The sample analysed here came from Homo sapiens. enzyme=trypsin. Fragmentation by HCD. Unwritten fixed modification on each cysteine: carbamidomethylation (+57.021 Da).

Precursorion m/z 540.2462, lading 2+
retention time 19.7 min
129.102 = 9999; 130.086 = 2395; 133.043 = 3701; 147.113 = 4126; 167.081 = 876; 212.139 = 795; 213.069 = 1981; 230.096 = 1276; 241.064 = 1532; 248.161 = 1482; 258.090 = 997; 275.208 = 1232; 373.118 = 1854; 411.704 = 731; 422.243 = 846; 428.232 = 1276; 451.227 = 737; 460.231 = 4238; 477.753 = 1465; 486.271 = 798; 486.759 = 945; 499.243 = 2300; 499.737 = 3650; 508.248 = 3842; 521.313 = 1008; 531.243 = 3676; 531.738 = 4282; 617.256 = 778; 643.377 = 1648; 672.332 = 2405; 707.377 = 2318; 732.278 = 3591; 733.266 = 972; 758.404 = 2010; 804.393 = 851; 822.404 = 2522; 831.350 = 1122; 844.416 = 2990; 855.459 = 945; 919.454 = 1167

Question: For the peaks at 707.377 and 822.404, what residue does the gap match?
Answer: Gap: 115.027 | Match: aspartate (D) | Residue mass: 115.027

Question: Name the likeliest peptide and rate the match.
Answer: CPDGEVM[+15.9949]KK - 99%

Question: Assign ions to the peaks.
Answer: y(1)-H2O (129.102); prec-NH3++ (531.738); y(8)++ (460.231); y(1) (147.113); prec-CH4SO++ (508.248); a(1) (133.043); prec-H2O++ (531.243); y(7) (822.404); y(1)-NH3 (130.086); y(6) (707.377); y(7)-CH4SO (758.404); b(3) (373.118); y(6)-CH4SO (643.377); a(2) (230.096); y(8)-CH4SO++ (428.232); y(2) (275.208); y(8) (919.454); y(4) (521.313); b(2) (258.090); y(8)-CH4SO (855.459); y(7)-H2O (804.393); y(3) (422.243); y(8)-H2O++ (451.227); y(7)++ (411.704)

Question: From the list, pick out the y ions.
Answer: y1, y2, y3, y4, y6, y7 and y8.